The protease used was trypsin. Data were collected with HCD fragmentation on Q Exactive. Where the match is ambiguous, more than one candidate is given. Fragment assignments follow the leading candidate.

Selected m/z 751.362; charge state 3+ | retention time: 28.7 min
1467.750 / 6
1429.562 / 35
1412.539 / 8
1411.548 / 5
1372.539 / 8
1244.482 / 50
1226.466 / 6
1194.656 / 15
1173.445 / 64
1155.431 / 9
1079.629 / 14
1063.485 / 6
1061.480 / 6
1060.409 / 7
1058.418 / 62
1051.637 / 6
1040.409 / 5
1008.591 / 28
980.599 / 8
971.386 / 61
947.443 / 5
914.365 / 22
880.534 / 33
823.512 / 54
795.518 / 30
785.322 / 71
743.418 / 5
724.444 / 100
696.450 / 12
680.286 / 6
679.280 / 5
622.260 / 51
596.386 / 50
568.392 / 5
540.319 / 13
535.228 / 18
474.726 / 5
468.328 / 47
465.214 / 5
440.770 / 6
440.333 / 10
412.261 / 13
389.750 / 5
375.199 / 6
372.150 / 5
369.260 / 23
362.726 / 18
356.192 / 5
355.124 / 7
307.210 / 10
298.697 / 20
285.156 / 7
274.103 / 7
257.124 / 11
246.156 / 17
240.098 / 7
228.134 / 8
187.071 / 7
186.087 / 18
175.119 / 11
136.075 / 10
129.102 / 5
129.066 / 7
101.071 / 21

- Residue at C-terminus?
  R, arginine.

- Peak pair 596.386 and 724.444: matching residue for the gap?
  Measured gap 128.058 versus residue mass 128.059: a match to glutamine (Q).

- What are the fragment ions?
  175.119 y(1), 246.156 y(2), 375.199 y(3), 535.228 y(4), 622.260 y(5), 785.322 y(6), 914.365 y(7), 971.386 y(8), 1058.418 y(9), 1173.445 y(10), 1244.482 y(11), 1372.539 y(12), 1429.562 y(13), 369.260 b(3), 468.328 b(4), 596.386 b(5), 298.697 b(5)++, 724.444 b(6), 362.726 b(6)++, 823.512 b(7), 412.261 b(7)++, 880.534 b(8), 440.770 b(8)++, 1008.591 b(9), 1079.629 b(10), 540.319 b(10)++, 1194.656 b(11), 1467.750 b(14), 1040.409 y(9)-H2O, 1155.431 y(10)-H2O, 1226.466 y(11)-H2O, 1411.548 y(13)-H2O, 1412.539 y(13)-NH3, 440.333 a(4), 568.392 a(5), 696.450 a(6), 795.518 a(7), 980.599 a(9), 1051.637 a(10), 186.087 internal-GQ, 187.071 internal-AD, 228.134 internal-VQ, 257.124 internal-QQ, 274.103 internal-ADS, 285.156 internal-QVG, 356.192 internal-VQQ, 372.150 internal-GQAD, 101.071 immonium Q, 136.075 immonium Y

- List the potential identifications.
  RLVVQQVGQADSGEYSC[Carbamidomethyl]EAR (prob. 0.99)

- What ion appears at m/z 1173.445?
  At m/z 1173.445: y(10), corresponding to the last 10 residues (DSGEYSCEAR), charge 1+.

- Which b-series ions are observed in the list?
  b3, b4, b5, b6, b7, b8, b9, b10, b11 and b14.

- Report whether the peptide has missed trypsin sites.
  1 found, after R1.